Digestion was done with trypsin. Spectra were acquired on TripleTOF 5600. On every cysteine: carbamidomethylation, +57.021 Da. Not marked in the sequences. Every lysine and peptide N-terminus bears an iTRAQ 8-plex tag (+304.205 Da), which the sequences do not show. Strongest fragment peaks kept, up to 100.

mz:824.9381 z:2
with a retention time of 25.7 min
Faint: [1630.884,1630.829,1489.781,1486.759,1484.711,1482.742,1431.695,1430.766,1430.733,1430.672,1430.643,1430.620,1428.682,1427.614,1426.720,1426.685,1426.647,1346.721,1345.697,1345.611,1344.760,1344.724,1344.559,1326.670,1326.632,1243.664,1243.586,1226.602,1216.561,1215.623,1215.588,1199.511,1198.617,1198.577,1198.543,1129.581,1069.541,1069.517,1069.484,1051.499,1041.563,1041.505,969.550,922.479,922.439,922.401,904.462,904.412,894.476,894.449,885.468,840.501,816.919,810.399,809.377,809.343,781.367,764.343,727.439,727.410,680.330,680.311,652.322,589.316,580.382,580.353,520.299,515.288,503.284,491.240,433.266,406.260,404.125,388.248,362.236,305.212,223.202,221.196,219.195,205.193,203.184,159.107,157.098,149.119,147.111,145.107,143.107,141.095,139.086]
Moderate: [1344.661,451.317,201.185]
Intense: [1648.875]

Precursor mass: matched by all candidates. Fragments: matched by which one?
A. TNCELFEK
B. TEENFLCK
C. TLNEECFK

Answer: A
Match counts for b and y ions: 12 for A, 3 for B and 4 for C.

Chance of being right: 99%
Matched peaks:
* 451.32 = y1 +K
* 580.35 = y2 +E
* 727.44 = y3 +F
* 840.50 = y4 +L
* 969.55 = y5 +E
* 1129.58 = y6 +C
* 406.26 = b1 +T
* 520.30 = b2 +N
* 680.33 = b3 +C
* 809.38 = b4 +E
* 922.44 = b5 +L
* 1069.52 = b6 +F
* 1198.58 = b7 +E
* 1226.60 = y7-17
* 503.28 = b2-17
* 904.46 = b5-18
* 1051.50 = b6-18
* 1648.88 = precursor
* 305.21 = whole tag